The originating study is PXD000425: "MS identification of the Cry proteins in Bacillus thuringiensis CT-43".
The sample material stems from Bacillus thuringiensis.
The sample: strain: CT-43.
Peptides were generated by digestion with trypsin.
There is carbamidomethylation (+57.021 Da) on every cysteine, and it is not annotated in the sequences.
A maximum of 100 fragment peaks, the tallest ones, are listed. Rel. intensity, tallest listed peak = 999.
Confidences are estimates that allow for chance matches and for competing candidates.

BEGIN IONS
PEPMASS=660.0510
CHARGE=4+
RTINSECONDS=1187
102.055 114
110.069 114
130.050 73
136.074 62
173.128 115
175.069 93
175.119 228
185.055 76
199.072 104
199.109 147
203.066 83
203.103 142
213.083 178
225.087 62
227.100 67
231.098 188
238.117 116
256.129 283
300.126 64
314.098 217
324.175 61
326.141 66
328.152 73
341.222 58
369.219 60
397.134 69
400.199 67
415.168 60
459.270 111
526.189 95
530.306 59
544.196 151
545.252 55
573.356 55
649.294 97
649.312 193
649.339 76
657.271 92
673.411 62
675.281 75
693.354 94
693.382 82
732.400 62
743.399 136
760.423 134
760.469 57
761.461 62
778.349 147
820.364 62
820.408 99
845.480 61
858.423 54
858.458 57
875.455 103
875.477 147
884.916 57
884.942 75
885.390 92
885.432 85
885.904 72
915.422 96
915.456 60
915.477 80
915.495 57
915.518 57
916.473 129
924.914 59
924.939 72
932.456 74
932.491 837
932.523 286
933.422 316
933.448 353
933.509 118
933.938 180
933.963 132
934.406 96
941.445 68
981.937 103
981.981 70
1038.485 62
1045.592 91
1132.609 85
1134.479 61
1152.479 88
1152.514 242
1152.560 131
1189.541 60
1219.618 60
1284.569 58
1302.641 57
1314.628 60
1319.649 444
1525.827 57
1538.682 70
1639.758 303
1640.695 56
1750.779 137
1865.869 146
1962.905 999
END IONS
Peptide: DSETELPPETTERPNYESYSHR - 90%
Mods: none; Formula: C111H165N31O44; Calculated mass: 2636.1627 Da; Mass error: +4.6 ppm; Matched intensity: 35%; Cleavages seen: 10 of 21; Precursor neutral mass: 2636.175 Da
Ion assignments:
175.12 → y1
649.31 → y5
778.35 → y6
1152.51 → y9
1538.68 → y12
1639.76 → y13
820.36 → y13^2
1865.87 → y15
933.42 → y15^2
1962.91 → y16
981.94 → y16^2
1038.49 → y17^2
203.07 → b2
675.28 → b6
545.25 → y4-17
1134.48 → y9-18
1750.78 → y14-18
924.91 → y15-17^2
185.06 → b2-18
314.10 → b3-18
544.20 → b5-18
657.27 → b6-18
175.07 → a2
328.15 → int(PET)
102.06 → immonium E
110.07 → immonium H
136.07 → immonium Y